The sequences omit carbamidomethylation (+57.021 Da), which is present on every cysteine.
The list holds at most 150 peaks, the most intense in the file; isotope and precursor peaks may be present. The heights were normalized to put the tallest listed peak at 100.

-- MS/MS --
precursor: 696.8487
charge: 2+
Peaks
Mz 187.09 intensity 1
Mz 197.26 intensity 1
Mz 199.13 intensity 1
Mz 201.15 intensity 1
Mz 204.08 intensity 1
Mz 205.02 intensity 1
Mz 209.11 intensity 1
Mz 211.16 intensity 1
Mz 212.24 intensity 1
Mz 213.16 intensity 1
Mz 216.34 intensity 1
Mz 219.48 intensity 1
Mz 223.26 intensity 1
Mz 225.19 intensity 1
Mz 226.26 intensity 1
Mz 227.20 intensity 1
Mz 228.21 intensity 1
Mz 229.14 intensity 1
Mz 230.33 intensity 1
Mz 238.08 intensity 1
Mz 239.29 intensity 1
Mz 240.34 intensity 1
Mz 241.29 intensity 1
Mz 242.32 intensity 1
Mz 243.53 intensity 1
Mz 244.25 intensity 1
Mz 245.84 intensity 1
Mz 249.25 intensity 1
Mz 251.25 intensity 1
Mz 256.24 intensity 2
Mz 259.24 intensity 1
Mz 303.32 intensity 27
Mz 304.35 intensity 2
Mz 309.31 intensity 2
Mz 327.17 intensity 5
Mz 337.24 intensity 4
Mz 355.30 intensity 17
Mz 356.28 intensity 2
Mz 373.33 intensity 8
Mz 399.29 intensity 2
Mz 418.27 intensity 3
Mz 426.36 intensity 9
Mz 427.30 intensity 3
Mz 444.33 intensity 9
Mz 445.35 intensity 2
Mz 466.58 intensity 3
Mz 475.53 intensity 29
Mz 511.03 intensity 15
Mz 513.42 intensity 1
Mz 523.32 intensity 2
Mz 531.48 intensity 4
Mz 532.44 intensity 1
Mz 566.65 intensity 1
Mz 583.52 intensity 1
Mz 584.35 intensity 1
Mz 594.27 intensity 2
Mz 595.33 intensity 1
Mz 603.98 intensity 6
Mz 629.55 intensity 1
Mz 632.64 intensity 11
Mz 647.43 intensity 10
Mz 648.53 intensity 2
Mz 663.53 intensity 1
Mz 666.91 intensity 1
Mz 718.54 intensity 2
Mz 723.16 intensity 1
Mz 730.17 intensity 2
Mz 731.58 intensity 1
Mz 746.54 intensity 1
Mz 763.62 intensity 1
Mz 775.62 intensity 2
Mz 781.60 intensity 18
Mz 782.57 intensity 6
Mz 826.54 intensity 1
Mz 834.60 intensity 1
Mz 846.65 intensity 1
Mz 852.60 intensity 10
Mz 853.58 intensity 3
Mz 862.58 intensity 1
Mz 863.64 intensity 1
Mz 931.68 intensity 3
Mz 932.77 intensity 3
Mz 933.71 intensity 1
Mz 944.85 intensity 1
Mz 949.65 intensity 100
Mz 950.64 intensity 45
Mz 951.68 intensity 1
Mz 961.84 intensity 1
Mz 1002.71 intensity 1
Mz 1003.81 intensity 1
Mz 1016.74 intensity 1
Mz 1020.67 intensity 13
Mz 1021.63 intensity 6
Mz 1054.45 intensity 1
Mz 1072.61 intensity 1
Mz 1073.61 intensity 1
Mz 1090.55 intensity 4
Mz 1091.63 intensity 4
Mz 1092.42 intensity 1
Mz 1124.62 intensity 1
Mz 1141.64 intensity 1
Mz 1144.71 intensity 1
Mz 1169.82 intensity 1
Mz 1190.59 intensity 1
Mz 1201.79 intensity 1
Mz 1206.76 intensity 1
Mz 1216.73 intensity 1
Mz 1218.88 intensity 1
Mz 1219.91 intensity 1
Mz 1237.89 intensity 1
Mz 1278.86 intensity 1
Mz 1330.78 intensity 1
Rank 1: EGWAPASYIDKR
Chance of being right: 99%
Also possible: n/a
Modifications: none
Formula: C63H93N17O19
Monoisotopic mass: 1391.6834 Da
Intensity explained: 82%
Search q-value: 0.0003
From protein: SH3 and PX domain-containing protein 2A (SH3PXD2A, Q5TCZ1)
Residues: 494-505
Observed mass: 1391.683 Da
Annotation: y2 (303.32), y3 (418.27), y4 (531.48), y6 (781.60), y7 (852.60), y8 (949.65), y8^2+ (475.53), y9 (1020.67), y9^2+ (511.03), y10^2+ (603.98), y11^2+ (632.64), b3 (373.33), b4 (444.33), b10 (1090.55), y8-H2O (931.68), y8-H2O^2+ (466.58), b3-H2O (355.30), b4-H2O (426.36), b5-H2O (523.32), b6-H2O (594.27), b4 isotope (445.35), y4 isotope (532.44), y6 isotope (782.57), y7 isotope (853.58), y8 isotope (950.64), y9 isotope (1021.63)

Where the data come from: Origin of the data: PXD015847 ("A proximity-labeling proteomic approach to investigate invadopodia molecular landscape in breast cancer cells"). Species sampled: Homo sapiens. Sample conditions: strain: MDA-MB-231; material: cells; extract: avidin pulldown of biotinylated proteins. Enzymatic digestion was performed using trypsin. The data come from LTQ Orbitrap Velos. Fragment masses are of low resolution, good to about 0.5 m/z.